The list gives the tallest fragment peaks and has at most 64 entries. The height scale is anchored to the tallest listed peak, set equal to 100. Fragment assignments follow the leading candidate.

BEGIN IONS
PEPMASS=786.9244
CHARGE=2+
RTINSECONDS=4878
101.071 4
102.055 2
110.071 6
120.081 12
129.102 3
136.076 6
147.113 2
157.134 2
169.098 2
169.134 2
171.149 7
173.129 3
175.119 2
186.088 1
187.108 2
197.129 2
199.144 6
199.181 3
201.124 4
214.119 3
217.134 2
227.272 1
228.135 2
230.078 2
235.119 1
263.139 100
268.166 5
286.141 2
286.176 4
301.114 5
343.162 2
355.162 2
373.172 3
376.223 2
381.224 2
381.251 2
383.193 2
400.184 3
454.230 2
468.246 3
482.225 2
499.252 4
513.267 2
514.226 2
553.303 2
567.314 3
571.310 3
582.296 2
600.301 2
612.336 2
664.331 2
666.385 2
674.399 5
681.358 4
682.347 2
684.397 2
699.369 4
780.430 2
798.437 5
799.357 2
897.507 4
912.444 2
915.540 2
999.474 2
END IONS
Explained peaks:
ion	m/z
y2 +PF	263.14
y3 +L	376.22
b2 +VV	199.14
b3 +S	286.18
b6 +IGD	571.31
b7 +I	684.40
b8 +N	798.44
b9 +V	897.51
b3-H2O	268.17
b4-H2O	381.25
b6-H2O	553.30
b7-H2O	666.39
b8-H2O	780.43
a2	171.15
int. VS-H2O	169.10
int. SI-CO	173.13
int. AN	186.09
int. VS	187.11
int. SI	201.12
int. NV	214.12
int. IN	228.14
int. ND	230.08
int. IGD	286.14
int. AND	301.11
int. DIN	343.16
int. SIGD	373.17
int. GDIN	400.18
imm(F)	120.08
Candidates, best first: {"VVSIGDINVANDLPF": 0.90}
Intensity explained: 67%
Bond coverage: 8 of 14
Precursor neutral mass: 1571.834 Da
Residues whose order the peaks leave open: I4-D6, A10-D12, P14-F15

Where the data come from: The digest was prepared with trypsin. Fragmentation was done with HCD.